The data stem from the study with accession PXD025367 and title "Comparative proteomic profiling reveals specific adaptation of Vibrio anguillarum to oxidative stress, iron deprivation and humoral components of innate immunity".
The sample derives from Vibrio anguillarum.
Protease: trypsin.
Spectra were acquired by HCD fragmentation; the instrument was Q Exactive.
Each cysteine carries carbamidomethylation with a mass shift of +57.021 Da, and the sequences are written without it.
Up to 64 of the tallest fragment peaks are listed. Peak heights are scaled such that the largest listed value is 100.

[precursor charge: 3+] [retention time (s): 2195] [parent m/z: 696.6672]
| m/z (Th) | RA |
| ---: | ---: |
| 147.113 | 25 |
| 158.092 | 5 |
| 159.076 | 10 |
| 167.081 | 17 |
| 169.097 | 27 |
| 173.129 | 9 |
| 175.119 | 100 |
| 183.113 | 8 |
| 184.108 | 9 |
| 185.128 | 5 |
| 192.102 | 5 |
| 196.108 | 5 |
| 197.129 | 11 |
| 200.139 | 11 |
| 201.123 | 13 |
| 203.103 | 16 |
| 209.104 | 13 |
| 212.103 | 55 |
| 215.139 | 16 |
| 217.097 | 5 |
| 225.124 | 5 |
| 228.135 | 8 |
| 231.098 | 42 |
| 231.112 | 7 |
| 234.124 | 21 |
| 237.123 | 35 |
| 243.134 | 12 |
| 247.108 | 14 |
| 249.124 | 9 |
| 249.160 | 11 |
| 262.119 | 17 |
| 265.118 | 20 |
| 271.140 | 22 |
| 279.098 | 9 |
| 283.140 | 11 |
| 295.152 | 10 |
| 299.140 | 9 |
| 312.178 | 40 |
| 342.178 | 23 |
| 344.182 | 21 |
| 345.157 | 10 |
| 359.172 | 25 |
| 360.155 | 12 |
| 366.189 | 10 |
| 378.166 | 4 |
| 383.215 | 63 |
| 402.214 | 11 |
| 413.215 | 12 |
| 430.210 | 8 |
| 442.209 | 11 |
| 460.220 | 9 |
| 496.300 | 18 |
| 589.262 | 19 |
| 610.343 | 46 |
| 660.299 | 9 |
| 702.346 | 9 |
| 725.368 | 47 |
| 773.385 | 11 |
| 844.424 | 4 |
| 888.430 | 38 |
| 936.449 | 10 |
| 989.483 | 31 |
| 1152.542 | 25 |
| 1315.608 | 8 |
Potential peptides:
1) APNFTELYYTYDNIAHR 99%
Formula: C96H134N24O29
Backbone bonds with an ion: 14 of 16
Neutral mass: 2086.980 Da
Stretches of unproven order: A1-P2, T5-E6
Ions assigned: y1 (175.119), y2 (312.178), y3 (383.215), y4 (496.300), y5 (610.343), y6 (725.368), y7 (888.430), y8 (989.483), y9 (1152.542), y10 (1315.608), b2 (169.097), b3 (283.140), b4 (430.210), b6 (660.299), b7 (773.385), b8 (936.449), y1-NH3 (158.092), y2-NH3 (295.152), y3-NH3 (366.189), a4 (402.214), internal PN-CO (184.108), internal IA (185.128), internal NI-CO (200.139), internal TE-CO (203.103), internal AH (209.104), internal PN (212.103), internal EL-CO (215.139), internal EL-H2O (225.124), internal NI (228.135), internal TE (231.098), internal FT-H2O (231.112), internal NF-CO (234.124), internal YT-CO (237.123), internal EL (243.134), internal YT-H2O (247.108), internal FT (249.124), internal NF (262.119), internal YT (265.118), internal YD (279.098), internal TEL (344.182), internal PNF (359.172), internal FTE-H2O (360.155), internal FTE (378.166), internal PNFT (460.220), internal PNFTE (589.262), internal PNFTEL (702.346)